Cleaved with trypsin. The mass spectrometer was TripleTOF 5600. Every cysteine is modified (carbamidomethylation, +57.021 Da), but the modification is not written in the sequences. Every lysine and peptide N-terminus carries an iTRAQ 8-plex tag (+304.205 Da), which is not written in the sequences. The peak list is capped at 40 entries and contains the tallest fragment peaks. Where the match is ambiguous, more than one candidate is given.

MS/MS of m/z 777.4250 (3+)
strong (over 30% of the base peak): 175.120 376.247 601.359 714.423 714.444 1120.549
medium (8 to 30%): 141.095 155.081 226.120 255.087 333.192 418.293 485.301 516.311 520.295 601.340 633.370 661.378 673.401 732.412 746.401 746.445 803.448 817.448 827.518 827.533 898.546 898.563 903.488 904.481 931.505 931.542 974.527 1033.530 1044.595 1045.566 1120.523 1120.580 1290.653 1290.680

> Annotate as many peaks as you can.
y1+ +R 175.120 | y4+ +IVE 516.311 | y6+ +TE 746.401 | y7+ +A 817.448 | y8+ +S 904.481 | y9+ +E 1033.530 | y10+ +S 1120.549 | y12+ +GL 1290.653 | b1+ +A 376.247 | b4+ +PGA 601.359 | b5+ +L 714.444 | b6+ +L 827.533 | b7+ +A 898.563 | int PG 155.081 | int PGA 226.120

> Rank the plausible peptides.
APGALLAAAGLSESATEIVER
P(correct): 0.90
Not ruled out: none close